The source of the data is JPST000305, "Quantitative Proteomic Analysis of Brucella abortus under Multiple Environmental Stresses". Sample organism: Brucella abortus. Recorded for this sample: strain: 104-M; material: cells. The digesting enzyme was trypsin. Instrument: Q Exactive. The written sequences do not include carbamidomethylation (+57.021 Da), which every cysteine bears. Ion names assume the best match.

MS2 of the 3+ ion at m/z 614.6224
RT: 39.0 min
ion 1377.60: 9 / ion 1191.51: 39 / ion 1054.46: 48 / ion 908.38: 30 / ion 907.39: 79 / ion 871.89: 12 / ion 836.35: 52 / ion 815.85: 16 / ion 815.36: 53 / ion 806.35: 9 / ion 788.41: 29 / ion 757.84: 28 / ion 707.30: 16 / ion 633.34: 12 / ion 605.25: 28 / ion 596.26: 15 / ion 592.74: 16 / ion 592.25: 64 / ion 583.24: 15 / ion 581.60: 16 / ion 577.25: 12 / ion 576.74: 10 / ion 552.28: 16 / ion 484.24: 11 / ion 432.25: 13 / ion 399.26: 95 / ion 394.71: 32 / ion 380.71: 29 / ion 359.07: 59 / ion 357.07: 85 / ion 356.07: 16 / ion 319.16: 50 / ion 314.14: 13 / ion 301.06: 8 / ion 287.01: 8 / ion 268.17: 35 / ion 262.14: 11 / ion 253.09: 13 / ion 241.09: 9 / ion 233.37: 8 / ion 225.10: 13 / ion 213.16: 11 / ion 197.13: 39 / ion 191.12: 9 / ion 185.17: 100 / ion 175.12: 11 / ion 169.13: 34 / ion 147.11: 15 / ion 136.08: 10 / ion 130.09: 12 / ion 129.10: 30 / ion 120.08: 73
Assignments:
| m/z | ion |
|---|---|
| 147.11 | y1 |
| 262.14 | y2 |
| 319.16 | y3 |
| 432.25 | y4 |
| 707.30 | y6 |
| 836.35 | y7 |
| 907.39 | y8 |
| 1054.46 | y9 |
| 1191.51 | y10 |
| 596.26 | y10++ |
| 1377.60 | y12 |
| 757.84 | y13++ |
| 815.36 | y14++ |
| 871.89 | y15++ |
| 581.60 | y15+++ |
| 213.16 | b2 |
| 552.28 | b5 |
| 788.41 | b7 |
| 394.71 | b7++ |
| 129.10 | y1-H2O |
| 130.09 | y1-NH3 |
| 806.35 | y14-H2O++ |
| 633.34 | b6-H2O |
| 185.17 | a2 |
| 225.10 | int HS |
| 253.09 | int DH |
| 120.08 | immonium F |
Possible sequences:
- VLDHSVHFAEDCIGDK: 0.99
Modifications: only the fixed ones
Monoisotopic mass: 1840.8414 Da
Cleavages seen: 14 of 15
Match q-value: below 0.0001
From protein: Phosphoglycerate kinase (pgk, Q9L560)
Order taken from the database: D11-C12